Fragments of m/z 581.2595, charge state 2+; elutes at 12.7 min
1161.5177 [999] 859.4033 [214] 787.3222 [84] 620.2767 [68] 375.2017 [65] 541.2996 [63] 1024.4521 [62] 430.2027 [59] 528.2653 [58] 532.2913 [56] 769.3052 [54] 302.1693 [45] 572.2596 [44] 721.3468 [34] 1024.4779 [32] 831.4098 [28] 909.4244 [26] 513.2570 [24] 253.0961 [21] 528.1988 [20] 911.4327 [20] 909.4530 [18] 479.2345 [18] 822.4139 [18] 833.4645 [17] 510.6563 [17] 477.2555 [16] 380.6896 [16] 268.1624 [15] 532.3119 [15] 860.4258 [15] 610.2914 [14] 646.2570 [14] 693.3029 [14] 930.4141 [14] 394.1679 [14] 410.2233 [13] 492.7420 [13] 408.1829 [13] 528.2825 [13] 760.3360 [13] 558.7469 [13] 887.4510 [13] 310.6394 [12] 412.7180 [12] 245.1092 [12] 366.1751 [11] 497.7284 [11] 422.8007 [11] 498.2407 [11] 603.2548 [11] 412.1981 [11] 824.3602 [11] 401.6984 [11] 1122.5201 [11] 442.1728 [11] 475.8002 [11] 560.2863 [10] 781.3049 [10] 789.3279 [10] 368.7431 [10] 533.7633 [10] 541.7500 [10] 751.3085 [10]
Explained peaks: 375.2017 is y3, 721.3468 is y7, 909.4244 is y9, 1024.4521 is y10, 528.1988 is b5, 787.3222 is b8, 394.1679 is b8^2, 769.3052 is b8-H2O, 572.2596 is parent-H2O^2, 1161.5177 is parent
Candidate: HDSTSTGTPMK (confidence 99%)
Monoisotopic mass: 1160.5132 Da | Error: -7.5 ppm | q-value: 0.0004 | From protein: S-formylglutathione hydrolase (CCNA_02600, A0A0H3CB24) | Position in protein: 21-31 | Observed mass: 1160.504 Da

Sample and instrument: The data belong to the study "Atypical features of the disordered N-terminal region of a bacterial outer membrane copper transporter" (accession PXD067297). The sample material stems from Caulobacter vibrioides NA1000. Sample conditions: strain: NA1000; medium: PYE. Proteins were digested with trypsin. Analysis was carried out on timsTOF Pro.